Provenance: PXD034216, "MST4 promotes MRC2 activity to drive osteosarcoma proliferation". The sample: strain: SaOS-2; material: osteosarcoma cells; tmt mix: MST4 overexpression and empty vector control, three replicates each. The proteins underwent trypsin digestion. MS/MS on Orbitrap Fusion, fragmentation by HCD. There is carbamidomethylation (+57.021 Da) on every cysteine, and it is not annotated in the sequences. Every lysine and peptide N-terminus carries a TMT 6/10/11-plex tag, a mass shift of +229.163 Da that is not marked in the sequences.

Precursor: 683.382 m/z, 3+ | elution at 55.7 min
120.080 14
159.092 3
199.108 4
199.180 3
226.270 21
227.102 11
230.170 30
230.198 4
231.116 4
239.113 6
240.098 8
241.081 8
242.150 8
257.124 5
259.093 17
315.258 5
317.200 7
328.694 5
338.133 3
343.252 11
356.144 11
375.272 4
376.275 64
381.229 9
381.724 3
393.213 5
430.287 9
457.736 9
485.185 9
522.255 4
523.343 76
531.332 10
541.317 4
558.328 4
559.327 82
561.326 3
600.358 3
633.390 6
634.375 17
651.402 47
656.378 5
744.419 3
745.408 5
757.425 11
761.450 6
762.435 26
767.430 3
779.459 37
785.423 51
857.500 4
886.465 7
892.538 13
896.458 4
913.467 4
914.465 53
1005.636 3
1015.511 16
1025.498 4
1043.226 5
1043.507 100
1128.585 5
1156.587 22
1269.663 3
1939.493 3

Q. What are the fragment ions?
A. 376.275 y(1), 523.343 y(2), 651.402 y(3), 779.459 y(4), 892.538 y(5), 1005.636 y(6), 745.408 y(10)++, 343.252 b(1), 430.287 b(2), 559.327 b(3), 656.378 b(4), 785.423 b(5), 914.465 b(6), 1043.507 b(7), 1156.587 b(8), 1269.663 b(9), 633.390 y(3)-H2O, 634.375 y(3)-NH3, 761.450 y(4)-H2O, 762.435 y(4)-NH3, 381.724 y(4)-NH3++, 541.317 b(3)-H2O, 896.458 b(6)-H2O, 1025.498 b(7)-H2O, 315.258 a(1), 531.332 a(3), 757.425 a(5), 886.465 a(6), 1015.511 a(7), 199.108 int(EP-CO), 227.102 int(EP), 241.081 int(EE-H2O), 242.150 int(LQ), 257.124 int(QQ), 259.093 int(EE), 338.133 int(EPE-H2O), 356.144 int(EPE), 485.185 int(EPEE), 120.080 Imm-F, 230.170 whole tag

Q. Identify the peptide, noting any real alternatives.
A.
1. LSEPEEELLQQFK - 99%

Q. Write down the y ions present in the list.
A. y1, y2, y3, y4, y5, y6 and y10.

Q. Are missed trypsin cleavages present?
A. Missed cleavages: none.

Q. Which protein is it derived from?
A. Inner nuclear membrane protein Man1 (LEMD3, Q9Y2U8), residues 446 to 458.

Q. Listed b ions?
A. b1, b2, b3, b4, b5, b6, b7, b8 and b9.